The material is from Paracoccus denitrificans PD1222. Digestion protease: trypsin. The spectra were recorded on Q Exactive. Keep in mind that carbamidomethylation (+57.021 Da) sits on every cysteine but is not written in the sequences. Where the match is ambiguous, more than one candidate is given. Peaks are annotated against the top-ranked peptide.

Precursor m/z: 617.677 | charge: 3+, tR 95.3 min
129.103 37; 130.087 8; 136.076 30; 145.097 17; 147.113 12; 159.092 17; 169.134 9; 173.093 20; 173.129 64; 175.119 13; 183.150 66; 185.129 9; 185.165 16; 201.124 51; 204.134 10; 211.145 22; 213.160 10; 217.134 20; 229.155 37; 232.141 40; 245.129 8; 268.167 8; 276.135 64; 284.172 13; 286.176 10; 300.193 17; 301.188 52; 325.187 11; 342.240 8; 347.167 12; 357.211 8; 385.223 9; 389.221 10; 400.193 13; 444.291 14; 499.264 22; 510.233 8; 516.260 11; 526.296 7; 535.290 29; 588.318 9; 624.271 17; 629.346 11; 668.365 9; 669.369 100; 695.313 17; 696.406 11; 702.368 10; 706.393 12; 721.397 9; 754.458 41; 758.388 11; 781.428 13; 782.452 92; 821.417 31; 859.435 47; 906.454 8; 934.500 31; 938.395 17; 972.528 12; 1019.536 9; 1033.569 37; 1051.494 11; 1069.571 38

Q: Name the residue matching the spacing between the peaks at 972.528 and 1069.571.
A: The spacing of 97.043 matches proline (P), whose residue mass is 97.053.

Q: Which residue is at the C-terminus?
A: Lysine [K].

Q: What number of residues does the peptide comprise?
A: The peptide has 17 residues.

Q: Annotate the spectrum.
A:
mz,ion
669.369,b7
782.452,b8
859.435,y7
754.458,a8
1069.571,y9
129.103,y1-H2O
535.290,y9++
499.264,b5
400.193,b4
284.172,y2
972.528,y8
147.113,y1
516.260,y4
629.346,y5
758.388,y6
385.223,y3
668.365,y12-NH3++
268.167,int(GLP)
130.087,y1-NH3

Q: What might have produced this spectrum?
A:
  RGADVLGLPITELMTHK [high]

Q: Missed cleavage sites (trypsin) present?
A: It contains 1, located after R1.

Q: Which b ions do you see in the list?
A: b4, b5, b7 and b8.

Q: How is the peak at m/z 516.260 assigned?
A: It is y4 at m/z 516.260: the last 4 residues (MTHK), charge 1+.